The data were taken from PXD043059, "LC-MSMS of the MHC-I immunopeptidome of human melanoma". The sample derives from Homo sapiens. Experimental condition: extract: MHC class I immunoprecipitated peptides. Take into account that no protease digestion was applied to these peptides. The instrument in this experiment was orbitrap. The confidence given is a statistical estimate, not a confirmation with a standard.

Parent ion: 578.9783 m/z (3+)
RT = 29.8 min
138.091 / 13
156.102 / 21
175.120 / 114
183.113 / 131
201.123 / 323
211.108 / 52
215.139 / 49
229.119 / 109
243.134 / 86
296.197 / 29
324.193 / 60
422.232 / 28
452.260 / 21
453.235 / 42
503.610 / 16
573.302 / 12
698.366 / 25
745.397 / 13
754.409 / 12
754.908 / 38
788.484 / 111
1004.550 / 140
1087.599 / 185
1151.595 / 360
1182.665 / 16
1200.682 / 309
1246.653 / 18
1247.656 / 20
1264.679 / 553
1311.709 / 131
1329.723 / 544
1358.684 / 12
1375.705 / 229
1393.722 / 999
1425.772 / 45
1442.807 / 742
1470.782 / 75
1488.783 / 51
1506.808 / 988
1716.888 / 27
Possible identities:
#1 EVIEIM(ox)TDRGSGKKR, 99%
Mods: oxidation on M6
Elemental formula: C71H127N23O25S
Theoretical neutral mass: 1733.9094 Da
Precursor error: +2.1 ppm
Cleavages seen: 7 of 14
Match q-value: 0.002
Peaks accounted for:
1393.722  y12
1506.808  y13
1442.807  y13-CH4SO
1264.679  y11
1329.723  y12-CH4SO
1151.595  y10
201.123  a2
1200.682  y11-CH4SO
1375.705  y12-H2O
1087.599  y10-CH4SO
175.120  y1
788.484  y7
229.119  b2
243.134  int(IE)
324.193  b3-H2O
211.108  b2-H2O
1488.783  y13-H2O
215.139  int(IE-CO)
453.235  b4-H2O
452.260  y8++
1247.656  y11-NH3
745.397  y13-NH3++
573.302  precursor-NH3+++